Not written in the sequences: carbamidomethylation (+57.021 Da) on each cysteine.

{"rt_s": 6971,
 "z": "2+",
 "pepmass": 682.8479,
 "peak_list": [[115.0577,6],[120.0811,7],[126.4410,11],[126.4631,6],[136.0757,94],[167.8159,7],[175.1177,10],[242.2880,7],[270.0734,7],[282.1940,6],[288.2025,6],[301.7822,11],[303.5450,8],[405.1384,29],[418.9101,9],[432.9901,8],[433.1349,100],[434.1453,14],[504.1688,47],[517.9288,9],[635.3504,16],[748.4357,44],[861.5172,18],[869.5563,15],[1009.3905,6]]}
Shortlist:
1. DN[Ammonia-loss]GYAILSM[Oxidation]LLR (confidence 70%)
Labelled peaks:
136.0757: immonium Y
175.1177: y1
270.0734: b3
288.2025: y2
405.1384: a4
433.1349: b4
504.1688: b5
635.3504: y5
748.4357: y6
861.5172: y7

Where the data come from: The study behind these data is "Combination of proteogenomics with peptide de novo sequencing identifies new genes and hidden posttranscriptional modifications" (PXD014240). Species of origin: Sordaria macrospora. The sample: strain: R19027 (wild type); genotype: wild type; genome: PRJNA391581; material: mycelium; time: 7 days; medium: BMM liquid medium; method: trypsin digestion, pH 8. Protease used: trypsin.